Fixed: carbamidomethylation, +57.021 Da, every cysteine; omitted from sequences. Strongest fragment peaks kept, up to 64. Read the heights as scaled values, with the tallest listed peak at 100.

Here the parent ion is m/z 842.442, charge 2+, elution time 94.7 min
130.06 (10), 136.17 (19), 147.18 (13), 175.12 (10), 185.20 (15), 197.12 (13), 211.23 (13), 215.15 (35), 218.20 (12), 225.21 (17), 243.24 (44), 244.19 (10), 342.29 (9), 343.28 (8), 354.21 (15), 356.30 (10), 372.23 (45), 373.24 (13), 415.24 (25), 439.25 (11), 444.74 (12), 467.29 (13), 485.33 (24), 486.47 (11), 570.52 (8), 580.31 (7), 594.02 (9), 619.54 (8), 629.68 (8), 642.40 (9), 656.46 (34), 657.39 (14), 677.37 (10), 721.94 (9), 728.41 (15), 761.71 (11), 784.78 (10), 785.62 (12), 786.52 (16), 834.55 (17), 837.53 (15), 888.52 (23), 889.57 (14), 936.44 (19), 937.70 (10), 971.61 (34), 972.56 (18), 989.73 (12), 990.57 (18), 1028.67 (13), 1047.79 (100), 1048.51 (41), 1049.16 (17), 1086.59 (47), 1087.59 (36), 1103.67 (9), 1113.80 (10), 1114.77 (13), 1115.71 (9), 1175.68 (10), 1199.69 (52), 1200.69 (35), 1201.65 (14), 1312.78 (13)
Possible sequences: {"ELEIIDWEPVEIAK": 0.99}
Elemental formula: C78H122N16O25 | Monoisotopic mass: 1682.8767 Da | Explained intensity: 47% | Bond coverage: 9 of 13 | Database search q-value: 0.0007 | Measured neutral mass: 1682.869 Da | Residues the ladder does not order: E1-L2, P9-I12
Peak labels:
- y1, 147.18
- a2, 215.15
- y2, 218.20
- b2-H2O, 225.21
- b2, 243.24
- b3-H2O, 354.21
- b3, 372.23
- b3 isotope, 373.24
- b4-H2O, 467.29
- b4, 485.33
- a5, 570.52
- b5-H2O, 580.31
- y6, 656.46
- y6 isotope, 657.39
- y7, 785.62
- y8, 971.61
- y8 isotope, 972.56
- b8, 1028.67
- y9, 1086.59
- y9 isotope, 1087.59
- y10, 1199.69
- y10 isotope, 1200.69
- y11, 1312.78

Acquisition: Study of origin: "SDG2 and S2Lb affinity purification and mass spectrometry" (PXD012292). Material from Arabidopsis thaliana was analysed. The sample: material: seedlings; time: 10 days old. Proteolytic enzyme: trypsin. Instrument | Orbitrap Fusion. Fragment masses are of low resolution, good to about 0.5 m/z.